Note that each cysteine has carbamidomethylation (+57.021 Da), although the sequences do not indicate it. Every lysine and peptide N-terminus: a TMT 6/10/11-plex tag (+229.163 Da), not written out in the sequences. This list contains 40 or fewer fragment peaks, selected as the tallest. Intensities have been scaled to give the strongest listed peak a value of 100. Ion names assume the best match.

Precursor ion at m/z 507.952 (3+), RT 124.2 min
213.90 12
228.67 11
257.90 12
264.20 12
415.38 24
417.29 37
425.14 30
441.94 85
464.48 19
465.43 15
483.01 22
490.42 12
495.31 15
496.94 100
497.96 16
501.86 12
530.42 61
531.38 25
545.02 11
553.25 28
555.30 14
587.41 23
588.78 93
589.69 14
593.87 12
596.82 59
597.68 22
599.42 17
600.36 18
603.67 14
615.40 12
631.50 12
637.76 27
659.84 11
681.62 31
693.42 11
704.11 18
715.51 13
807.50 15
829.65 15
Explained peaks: 417.29 (y3 +QNR); 530.42 (y4 +L); 693.42 (y5 +Y); 807.50 (y6 +N); 587.41 (b3 +MLL); 715.51 (b4 +Q); 829.65 (b5 +N); 415.38 (b5^2); 496.94 (b6^2 +Y); 531.38 (y4 13C)
Peptide: MLLQNYLQNR
Confidence: 0.90
Elemental formula: C64[13C]4H113N18[15N]O18S
Monoisotopic mass: 1520.8336 Da
Matched intensity: 32%
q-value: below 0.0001
Source protein: Inositol 1,4,5-trisphosphate-gated calcium channel ITPR3 (ITPR3, Q14573)
Residues: 1689-1698
Organism: Homo sapiens
Observed mass: 1520.834 Da
Residues whose order the peaks leave open: M1-L3, Q8-R10

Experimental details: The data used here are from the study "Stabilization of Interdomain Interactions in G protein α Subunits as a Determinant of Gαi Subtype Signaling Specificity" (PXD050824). Sample species: Homo sapiens. Proteolysis: trypsin. Fragmentation by CID; spectra measured on Orbitrap Fusion. Expect fragment mass errors of up to 0.5 m/z.